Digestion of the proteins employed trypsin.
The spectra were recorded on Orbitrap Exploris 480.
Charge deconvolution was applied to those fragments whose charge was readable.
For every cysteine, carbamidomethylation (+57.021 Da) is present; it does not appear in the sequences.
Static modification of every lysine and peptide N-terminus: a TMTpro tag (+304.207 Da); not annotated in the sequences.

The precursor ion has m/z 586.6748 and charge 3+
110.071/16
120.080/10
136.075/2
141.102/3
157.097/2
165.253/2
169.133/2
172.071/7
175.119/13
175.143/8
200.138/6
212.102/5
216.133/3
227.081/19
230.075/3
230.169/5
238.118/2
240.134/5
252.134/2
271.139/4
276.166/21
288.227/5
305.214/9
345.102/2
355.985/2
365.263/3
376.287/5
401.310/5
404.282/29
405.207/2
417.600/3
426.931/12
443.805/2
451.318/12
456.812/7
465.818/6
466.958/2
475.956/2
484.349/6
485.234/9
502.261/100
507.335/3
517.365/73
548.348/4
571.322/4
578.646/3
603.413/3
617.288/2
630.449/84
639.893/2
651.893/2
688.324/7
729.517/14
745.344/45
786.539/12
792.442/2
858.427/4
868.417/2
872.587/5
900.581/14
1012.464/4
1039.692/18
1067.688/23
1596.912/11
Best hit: VIIVGNLGADPETR
Match confidence: 99%
Mods: only the fixed ones | Monoisotopic mass: 1757.0008 Da | Precursor error: +1.0 ppm | Explained intensity: 66% | Cleavages seen: 13 of 13 | Neutral mass: 1757.003 Da
Peaks accounted for:
110.071/16 (n/a)
120.080/10 (n/a)
136.075/2 (n/a)
141.102/3 (n/a)
157.097/2 (internal VG)
165.253/2 (n/a)
169.133/2 (n/a)
172.071/7 (internal GN)
175.119/13 (y1)
175.143/8 (n/a)
200.138/6 (n/a)
212.102/5 (n/a)
216.133/3 (n/a)
227.081/19 (n/a)
230.075/3 (n/a)
230.169/5 (n/a)
238.118/2 (n/a)
240.134/5 (n/a)
252.134/2 (n/a)
271.139/4 (internal VGN)
276.166/21 (y2)
288.227/5 (n/a)
305.214/9 (whole tag)
345.102/2 (n/a)
355.985/2 (n/a)
365.263/3 (n/a)
376.287/5 (a1)
401.310/5 (n/a)
404.282/29 (b1)
405.207/2 (y3)
417.600/3 (n/a)
426.931/12 (n/a)
443.805/2 (n/a)
451.318/12 (n/a)
456.812/7 (n/a)
465.818/6 (n/a)
466.958/2 (n/a)
475.956/2 (n/a)
484.349/6 (n/a)
485.234/9 (y4-NH3)
502.261/100 (y4)
507.335/3 (n/a)
517.365/73 (b2)
548.348/4 (n/a)
571.322/4 (n/a)
578.646/3 (n/a)
603.413/3 (n/a)
617.288/2 (y5)
630.449/84 (b3)
639.893/2 (n/a)
651.893/2 (n/a)
688.324/7 (y6)
729.517/14 (b4)
745.344/45 (y7)
786.539/12 (b5)
792.442/2 (n/a)
858.427/4 (y8)
868.417/2 (n/a)
872.587/5 (a6)
900.581/14 (b6)
1012.464/4 (y10-NH3)
1039.692/18 (n/a)
1067.688/23 (n/a)
1596.912/11 (n/a)